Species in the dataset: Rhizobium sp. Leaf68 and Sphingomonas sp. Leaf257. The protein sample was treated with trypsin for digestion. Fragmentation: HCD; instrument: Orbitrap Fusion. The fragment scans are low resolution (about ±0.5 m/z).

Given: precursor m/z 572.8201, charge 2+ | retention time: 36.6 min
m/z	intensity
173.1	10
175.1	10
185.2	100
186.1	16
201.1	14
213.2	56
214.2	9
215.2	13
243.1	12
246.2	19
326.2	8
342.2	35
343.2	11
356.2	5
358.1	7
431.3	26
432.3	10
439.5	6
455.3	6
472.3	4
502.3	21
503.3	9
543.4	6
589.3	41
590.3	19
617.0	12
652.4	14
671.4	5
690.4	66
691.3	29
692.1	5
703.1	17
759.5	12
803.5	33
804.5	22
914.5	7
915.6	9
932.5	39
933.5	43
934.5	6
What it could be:
* VIELTSAGAQR (prob. 0.99)
Chemical formula: C48H85N15O17; Bond coverage: 7 of 10; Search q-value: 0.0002; Measured neutral mass: 1143.626 Da
Fragment annotation:
175.1  y1
185.2  a2
213.2  b2
342.2  b3
356.2  y3-H2O
431.3  y4
432.3  y4 M+1
455.3  b4
502.3  y5
503.3  y5 M+1
589.3  y6
590.3  y6 M+1
690.4  y7
691.3  y7 M+1
803.5  y8
804.5  y8 M+1
914.5  y9-H2O
915.6  y9-NH3
932.5  y9